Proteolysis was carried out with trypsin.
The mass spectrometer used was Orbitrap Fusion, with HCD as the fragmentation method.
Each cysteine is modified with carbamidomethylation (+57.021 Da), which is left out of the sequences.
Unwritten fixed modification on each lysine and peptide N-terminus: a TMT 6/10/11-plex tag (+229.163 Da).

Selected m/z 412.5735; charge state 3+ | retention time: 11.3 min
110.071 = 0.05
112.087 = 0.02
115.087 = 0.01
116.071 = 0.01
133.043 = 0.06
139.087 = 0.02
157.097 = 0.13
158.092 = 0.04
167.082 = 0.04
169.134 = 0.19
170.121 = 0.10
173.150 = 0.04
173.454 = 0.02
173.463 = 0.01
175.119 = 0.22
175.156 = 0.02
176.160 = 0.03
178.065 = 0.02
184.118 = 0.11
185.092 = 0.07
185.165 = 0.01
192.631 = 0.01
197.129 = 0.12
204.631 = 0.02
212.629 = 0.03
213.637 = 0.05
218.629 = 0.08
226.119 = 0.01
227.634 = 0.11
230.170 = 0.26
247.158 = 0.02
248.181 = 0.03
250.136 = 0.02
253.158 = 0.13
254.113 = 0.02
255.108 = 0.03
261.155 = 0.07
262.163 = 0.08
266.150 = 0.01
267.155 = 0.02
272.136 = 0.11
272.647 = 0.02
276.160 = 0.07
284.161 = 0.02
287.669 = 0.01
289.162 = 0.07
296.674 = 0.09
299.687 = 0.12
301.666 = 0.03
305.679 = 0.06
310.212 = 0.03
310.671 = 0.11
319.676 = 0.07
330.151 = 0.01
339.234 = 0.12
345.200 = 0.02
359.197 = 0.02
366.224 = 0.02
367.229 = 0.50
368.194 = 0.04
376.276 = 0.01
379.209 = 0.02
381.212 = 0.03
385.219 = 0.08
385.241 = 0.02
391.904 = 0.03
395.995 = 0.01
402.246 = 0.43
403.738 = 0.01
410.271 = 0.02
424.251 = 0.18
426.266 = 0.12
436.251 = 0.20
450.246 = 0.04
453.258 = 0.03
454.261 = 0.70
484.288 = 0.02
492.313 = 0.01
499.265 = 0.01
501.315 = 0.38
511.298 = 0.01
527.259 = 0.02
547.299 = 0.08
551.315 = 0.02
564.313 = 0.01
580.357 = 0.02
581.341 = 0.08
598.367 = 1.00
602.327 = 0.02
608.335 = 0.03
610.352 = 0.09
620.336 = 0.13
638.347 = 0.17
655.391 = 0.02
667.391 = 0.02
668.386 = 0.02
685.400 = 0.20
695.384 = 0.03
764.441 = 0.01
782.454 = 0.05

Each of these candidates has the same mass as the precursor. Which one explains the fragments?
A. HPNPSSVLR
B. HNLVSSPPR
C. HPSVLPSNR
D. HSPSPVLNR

Option D: HSPSPVLNR.

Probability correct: 0.99
Fragment annotation:
y1+: 175.119
y2+: 289.162
y3+: 402.246
y4+: 501.315
y5+: 598.367
y5++: 299.687
y6+: 685.400
y7+: 782.454
b1+: 367.229
b1++: 184.118
b2+: 454.261
b2++: 227.634
b3+: 551.315
b3++: 276.160
b4+: 638.347
b4++: 319.676
y1-NH3+: 158.092
y2-NH3+: 272.136
y3-NH3+: 385.219
y4-NH3+: 484.288
y5-NH3+: 581.341
y6-H2O+: 667.391
y7-H2O+: 764.441
b2-H2O+: 436.251
b2-H2O++: 218.629
b3-H2O++: 267.155
b4-H2O+: 620.336
b4-H2O++: 310.671
b5-H2O++: 359.197
a1+: 339.234
a2+: 426.266
a4+: 610.352
int SP-CO: 157.097
int SP-H2O: 167.082
int PV-CO: 169.134
int SP: 185.092
int PV: 197.129
int SPV-H2O: 266.150
int SPV: 284.161
int PVL: 310.212
int PSPV: 381.212
immonium H: 110.071
immonium R-NH3: 112.087
intact tag: 230.170